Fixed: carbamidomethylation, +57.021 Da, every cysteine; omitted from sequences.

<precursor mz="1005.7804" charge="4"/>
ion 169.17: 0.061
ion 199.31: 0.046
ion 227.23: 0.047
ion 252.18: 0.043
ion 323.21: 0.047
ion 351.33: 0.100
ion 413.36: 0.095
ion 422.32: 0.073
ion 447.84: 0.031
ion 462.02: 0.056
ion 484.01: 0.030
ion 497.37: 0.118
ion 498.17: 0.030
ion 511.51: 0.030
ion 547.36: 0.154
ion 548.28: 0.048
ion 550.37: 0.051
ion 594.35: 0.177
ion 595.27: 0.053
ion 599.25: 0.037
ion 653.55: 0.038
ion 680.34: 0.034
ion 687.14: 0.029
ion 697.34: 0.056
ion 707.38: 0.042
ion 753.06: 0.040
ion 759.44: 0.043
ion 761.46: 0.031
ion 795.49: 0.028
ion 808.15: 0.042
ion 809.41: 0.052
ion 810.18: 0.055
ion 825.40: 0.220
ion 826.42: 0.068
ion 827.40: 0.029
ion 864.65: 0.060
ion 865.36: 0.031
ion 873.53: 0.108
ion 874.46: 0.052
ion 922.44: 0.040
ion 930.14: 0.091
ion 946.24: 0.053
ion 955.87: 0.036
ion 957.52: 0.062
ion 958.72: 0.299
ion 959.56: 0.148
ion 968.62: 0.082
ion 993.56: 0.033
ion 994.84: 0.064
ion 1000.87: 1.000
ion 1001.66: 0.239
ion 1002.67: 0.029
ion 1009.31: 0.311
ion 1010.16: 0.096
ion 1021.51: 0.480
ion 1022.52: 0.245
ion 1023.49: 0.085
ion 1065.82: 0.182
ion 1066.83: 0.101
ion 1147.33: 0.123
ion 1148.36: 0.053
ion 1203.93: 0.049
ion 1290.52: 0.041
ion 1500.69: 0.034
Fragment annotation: 547.36 = y5; 759.44 = y7 +PD; 653.55 = y12++; 753.06 = y14++ +AQ; 809.41 = y15++ +L; 873.53 = y16++ +Q; 958.72 = y18++ +GI; 1009.31 = y19++ +T; 1065.82 = y20++ +L; 1147.33 = y21++ +Y; 1203.93 = y22++ +L; 968.62 = y28+++; 1000.87 = y29+++ +P; 227.23 = b2 +IL; 550.37 = b5 +DAH; 697.34 = b6 +M(ox); 825.40 = b7 +Q; 922.44 = b8 +P; 1021.51 = b9 +V; 511.51 = b9++; 946.24 = b18++; 199.31 = a2; 413.36 = b4 or b7++; 930.14 = y17++ or y27-H2O+++; 548.28 = y5 M+1; 826.42 = b7 M+1; 1022.52 = b9 M+1
Best hit: ILDAHM(ox)QPVPPGVAGDLYLTGIQLAQGYLGRPDLTASR
Confidence: very high, 99%
Other possibilities: -
Modified residues: oxidation on M6 | Calculated monoisotopic mass: 4019.0939 Da | Bond coverage: 18 of 37 | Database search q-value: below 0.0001 | Neutral mass: 4019.092 Da

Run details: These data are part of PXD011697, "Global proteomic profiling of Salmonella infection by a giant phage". The proteins had been digested by trypsin. Acquisition instrument: Orbitrap Fusion Lumos. The fragment scans are low resolution (about ±0.5 m/z).